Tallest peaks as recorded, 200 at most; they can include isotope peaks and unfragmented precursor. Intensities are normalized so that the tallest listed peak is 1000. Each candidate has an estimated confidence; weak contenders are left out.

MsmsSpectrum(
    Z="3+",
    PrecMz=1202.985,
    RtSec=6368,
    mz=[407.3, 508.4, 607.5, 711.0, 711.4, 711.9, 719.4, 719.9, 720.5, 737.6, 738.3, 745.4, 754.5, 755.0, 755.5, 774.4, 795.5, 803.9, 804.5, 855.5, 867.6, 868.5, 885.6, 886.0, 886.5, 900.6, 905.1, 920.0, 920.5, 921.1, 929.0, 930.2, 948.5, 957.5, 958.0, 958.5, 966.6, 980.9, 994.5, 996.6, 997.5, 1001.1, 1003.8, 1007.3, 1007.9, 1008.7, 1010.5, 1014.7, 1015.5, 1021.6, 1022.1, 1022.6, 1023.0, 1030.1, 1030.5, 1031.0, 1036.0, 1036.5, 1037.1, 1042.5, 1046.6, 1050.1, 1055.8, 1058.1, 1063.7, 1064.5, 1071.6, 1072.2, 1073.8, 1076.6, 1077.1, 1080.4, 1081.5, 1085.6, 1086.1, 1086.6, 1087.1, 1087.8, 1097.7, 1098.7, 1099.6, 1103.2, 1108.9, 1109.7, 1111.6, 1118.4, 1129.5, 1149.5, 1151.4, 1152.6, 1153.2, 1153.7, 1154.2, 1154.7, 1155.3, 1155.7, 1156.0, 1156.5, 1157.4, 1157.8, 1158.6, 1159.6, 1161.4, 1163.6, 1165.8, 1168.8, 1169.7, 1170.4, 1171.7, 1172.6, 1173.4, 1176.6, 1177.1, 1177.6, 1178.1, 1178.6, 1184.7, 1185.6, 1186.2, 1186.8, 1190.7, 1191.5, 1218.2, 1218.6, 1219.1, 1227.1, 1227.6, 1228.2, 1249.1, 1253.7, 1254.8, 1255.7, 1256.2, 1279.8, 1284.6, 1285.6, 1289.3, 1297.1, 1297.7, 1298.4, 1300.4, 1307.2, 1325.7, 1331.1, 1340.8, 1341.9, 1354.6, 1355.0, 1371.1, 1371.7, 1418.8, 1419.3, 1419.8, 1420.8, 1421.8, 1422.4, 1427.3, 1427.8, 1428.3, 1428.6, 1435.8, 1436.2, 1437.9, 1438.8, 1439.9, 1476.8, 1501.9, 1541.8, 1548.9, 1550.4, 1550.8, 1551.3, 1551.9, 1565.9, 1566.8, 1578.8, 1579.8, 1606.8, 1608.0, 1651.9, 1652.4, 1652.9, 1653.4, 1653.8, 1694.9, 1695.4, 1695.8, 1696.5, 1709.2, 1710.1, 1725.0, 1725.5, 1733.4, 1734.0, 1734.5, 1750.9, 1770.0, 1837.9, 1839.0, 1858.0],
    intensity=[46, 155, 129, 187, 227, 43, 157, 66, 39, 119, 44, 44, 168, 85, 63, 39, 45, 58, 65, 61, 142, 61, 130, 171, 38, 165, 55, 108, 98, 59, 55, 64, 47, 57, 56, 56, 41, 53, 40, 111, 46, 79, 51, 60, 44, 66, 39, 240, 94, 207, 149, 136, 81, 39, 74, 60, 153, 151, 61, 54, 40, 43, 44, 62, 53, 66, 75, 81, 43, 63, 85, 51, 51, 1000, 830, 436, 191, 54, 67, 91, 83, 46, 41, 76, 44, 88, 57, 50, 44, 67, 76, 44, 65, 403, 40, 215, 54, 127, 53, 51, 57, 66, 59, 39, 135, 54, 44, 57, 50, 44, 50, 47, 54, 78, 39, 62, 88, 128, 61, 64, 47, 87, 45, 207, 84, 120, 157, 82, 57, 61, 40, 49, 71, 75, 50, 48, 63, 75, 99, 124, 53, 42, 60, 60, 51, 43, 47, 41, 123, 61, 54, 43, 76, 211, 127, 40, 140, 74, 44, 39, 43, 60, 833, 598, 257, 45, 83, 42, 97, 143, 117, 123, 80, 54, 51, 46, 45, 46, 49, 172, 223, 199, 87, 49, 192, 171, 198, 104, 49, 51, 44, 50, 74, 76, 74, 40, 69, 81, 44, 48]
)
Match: [+304.2054]-K[+304.2054]YGGPPPDSVYSGQQPSVGTEIFVGK[+304.2054]
Probability correct: 0.99
PTMs: an iTRAQ 8-plex tag on the N-terminus, an iTRAQ 8-plex tag on K1 and an iTRAQ 8-plex tag on K26; Theoretical neutral mass: 3605.9498 Da; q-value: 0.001; Precursor neutral mass: 3605.933 Da
Marked peaks:
508.4	y2
607.5	y3
711.0	b8 2+
719.4	y11 2+
737.6	b1
754.5	y4
867.6	y5
868.5	y5 isotope
885.6	b11 2+
900.6	b2
996.6	y6
997.5	y6 isotope
1014.7	b4
1021.6	b14 2+
1085.6	b15 2+
1097.7	y7
1154.7	y8
1227.1	b18 2+
1340.8	y10
1341.9	y10 isotope
1371.1	b21 2+
1420.8	b8
1421.8	b8 isotope
1435.8	y25 2+
1437.9	y11
1438.8	y11 isotope
1548.9	y12-NH3
1550.4	b24 2+
1565.9	y12
1566.8	y12 isotope
1770.0	b11
1837.9	y15

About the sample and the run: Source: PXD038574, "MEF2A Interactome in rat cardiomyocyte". Sample origin: Rattus norvegicus. Anti-Flag magnetic bead IP, acidic elution, trypsin digestion, iTRAQ 6-plex labelling, pooled, C18 desalting and high-pH reversed-phase fractionation; nano-LC C18 on Orbitrap Fusion with SPS-MS3 quantification. Conditions of this sample: strain: Sprague Dawley; material: primary neonatal cardiomyocytes; treatment: anti-Flag immunoprecipitation; medium: DMEM/F12 with 10% fetal bovine serum; mixed conditions: 3 Flag-MEF2A transfected and 3 non-transfected control IPs. Peptides were generated by digestion with trypsin. Mass spectrometer Orbitrap Fusion, fragmentation CID. Low-resolution MS/MS; allow 0.5 m/z on fragment masses.